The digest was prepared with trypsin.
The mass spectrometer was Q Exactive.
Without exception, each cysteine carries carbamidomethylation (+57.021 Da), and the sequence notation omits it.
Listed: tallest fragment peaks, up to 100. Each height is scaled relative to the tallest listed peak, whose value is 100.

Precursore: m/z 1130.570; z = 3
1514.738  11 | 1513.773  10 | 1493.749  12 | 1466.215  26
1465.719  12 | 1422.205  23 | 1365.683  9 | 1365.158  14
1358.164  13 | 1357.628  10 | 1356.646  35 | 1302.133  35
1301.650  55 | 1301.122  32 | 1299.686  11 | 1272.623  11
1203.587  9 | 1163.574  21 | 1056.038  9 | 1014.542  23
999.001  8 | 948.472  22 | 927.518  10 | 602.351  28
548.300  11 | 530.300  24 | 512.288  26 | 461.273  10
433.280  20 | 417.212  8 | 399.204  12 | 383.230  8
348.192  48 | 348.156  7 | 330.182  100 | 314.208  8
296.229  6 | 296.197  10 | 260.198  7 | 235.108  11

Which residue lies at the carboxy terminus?
Lysine, written K.

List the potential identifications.
1) FSLISLQGSMSEITGPTFGHGDISPIDNDLIK (almost certain)

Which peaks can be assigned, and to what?
260.20 is y2+, 602.35 is y5+, 927.52 is y8+, 1014.54 is y9+, 1299.69 is y12+, 1493.75 is y14+, 948.47 is y18++, 999.00 is y19++, 1163.57 is y22++, 1272.62 is y24++, 1301.12 is y25++, 1365.16 is y26++, 235.11 is b2+, 348.19 is b3+, 461.27 is b4+, 548.30 is b5+, 1356.65 is y26-NH3++, 330.18 is b3-H2O+, 530.30 is b5-H2O+, 433.28 is a4+, 296.20 is internal SLI-H2O, 314.21 is internal SLI

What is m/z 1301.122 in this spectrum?
It is y25++ at m/z 1301.122: the last 25 residues (GSMSEITGPTFGHGDISPIDNDLIK), charge 2+.

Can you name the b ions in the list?
b2, b3, b4 and b5.

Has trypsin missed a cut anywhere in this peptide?
No.